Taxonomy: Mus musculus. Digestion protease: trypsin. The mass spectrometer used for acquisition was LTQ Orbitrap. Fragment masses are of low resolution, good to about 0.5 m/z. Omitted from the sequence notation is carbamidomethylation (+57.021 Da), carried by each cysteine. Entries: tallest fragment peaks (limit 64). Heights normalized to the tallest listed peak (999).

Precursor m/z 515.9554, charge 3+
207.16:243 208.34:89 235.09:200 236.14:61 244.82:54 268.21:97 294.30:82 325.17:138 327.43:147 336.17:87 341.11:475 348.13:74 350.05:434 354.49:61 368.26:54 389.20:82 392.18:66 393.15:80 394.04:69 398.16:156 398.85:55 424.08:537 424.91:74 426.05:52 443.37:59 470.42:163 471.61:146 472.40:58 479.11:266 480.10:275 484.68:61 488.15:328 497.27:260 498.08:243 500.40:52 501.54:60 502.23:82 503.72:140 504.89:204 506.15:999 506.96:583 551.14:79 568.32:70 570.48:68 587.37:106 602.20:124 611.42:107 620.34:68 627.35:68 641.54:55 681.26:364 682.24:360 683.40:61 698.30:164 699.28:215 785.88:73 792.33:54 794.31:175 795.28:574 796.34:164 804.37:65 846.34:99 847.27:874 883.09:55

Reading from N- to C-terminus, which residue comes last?
Arginine (R).

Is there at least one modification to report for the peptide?
Yes. Modification(s): a heavy SILAC label on K2 and a heavy SILAC label on R13.

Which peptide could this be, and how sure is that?
EK(+6)PQPIPYVYGSR(+6), 99%

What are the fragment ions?
847.27: y7 | 424.08: y7^2 | 341.11: b6-H2O^2 | 350.05: b6^2 | 488.15: y4 | 480.10: b8^2 | 699.28: b6 | 325.17: y3 | 602.20: b10-H2O^2 | 611.42: b10^2 | 587.37: y5 | 268.21: y2 | 398.85: b7^2

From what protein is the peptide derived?
Glucose-6-phosphate 1-dehydrogenase X (G6pdx, Q00612), residues 475 to 487.

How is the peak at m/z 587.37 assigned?
The ion y5 gives the peak at m/z 587.37; it corresponds to the last 5 residues (VYGSR), charge 1+.